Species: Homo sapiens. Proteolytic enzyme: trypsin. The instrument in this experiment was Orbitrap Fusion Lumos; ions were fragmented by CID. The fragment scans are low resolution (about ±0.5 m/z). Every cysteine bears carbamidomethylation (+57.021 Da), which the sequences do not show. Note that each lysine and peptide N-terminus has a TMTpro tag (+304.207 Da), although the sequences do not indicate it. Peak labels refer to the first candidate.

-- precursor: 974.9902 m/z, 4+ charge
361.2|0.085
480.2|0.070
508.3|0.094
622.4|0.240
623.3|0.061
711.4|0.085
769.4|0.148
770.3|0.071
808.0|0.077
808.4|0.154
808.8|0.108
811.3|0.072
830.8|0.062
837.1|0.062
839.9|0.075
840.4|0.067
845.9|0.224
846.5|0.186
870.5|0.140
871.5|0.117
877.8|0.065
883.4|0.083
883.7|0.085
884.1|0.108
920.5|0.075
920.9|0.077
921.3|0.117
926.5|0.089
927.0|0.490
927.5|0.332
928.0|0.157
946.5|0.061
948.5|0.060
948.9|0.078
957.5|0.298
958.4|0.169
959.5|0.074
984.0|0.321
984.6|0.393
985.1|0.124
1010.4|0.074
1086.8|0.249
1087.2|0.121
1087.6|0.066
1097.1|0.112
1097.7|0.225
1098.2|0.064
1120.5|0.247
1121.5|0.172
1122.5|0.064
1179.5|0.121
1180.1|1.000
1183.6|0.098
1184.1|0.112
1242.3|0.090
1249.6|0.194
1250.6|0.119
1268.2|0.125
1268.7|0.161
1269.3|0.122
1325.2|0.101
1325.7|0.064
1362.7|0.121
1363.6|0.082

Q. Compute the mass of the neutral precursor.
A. It is 3895.932 Da, since (m/z − 1.00728) × 4 gives that value.

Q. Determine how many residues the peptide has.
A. The peptide has 29 residues.

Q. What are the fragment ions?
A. 361.2 y2 +WR | 508.3 y3 +F | 622.4 y4 +N | 769.4 y5 +F | 870.5 y6 +T | 957.5 y7 +S | 1120.5 y8 +Y | 1249.6 y9 +E | 1362.7 y10 +L | 927.0 b12²⁺ | 984.0 b13²⁺ +N | 1097.1 b15²⁺ +PE | 1183.6 b17²⁺ +GD | 1268.2 b19²⁺ +GL | 1325.2 b20²⁺ +L | 623.3 y4 isotope | 770.3 y5 isotope | 958.4 y7 isotope | 1121.5 y8 isotope | 1250.6 y9 isotope | 1363.6 y10 isotope

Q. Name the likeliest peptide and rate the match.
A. MIGQATAADQEKNPEGDGLLEYSTFNFWR
Match confidence: high, 99%

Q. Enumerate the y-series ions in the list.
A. y2, y3, y4, y5, y6, y7, y8, y9 and y10.

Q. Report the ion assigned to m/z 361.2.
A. What appears at m/z 361.2 is y2, namely the last 2 residues (WR), charge 1+.